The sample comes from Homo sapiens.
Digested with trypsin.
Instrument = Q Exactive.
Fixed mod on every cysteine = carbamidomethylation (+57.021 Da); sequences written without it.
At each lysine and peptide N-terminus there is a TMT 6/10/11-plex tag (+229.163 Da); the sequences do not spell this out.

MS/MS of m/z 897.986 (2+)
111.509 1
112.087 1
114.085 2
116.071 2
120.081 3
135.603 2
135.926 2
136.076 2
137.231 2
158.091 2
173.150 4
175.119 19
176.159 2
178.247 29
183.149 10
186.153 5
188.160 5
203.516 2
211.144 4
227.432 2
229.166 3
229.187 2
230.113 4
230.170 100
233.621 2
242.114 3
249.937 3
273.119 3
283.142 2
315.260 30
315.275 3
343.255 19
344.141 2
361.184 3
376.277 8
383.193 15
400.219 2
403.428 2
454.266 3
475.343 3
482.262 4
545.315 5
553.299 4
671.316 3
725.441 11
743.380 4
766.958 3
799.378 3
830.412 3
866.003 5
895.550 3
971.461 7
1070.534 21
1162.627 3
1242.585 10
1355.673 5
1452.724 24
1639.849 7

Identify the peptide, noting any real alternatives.
  LPIGDVATQYFADR - very high, 99%

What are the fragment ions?
112.087 -> imm(R-NH3); 120.081 -> imm(F); 136.076 -> imm(Y); 158.091 -> y1-NH3; 175.119 -> y1; 230.170 -> intact tag; 273.119 -> y2-NH3; 315.260 -> a1; 343.255 -> b1; 361.184 -> y3; 383.193 -> PIGD internal; 400.219 -> VATQ internal; 482.262 -> PIGDV internal; 553.299 -> PIGDVA internal; 671.316 -> y5; 725.441 -> b5; 799.378 -> y6; 895.550 -> b7; 971.461 -> y8; 1070.534 -> y9; 1242.585 -> y11; 1355.673 -> y12; 1452.724 -> y13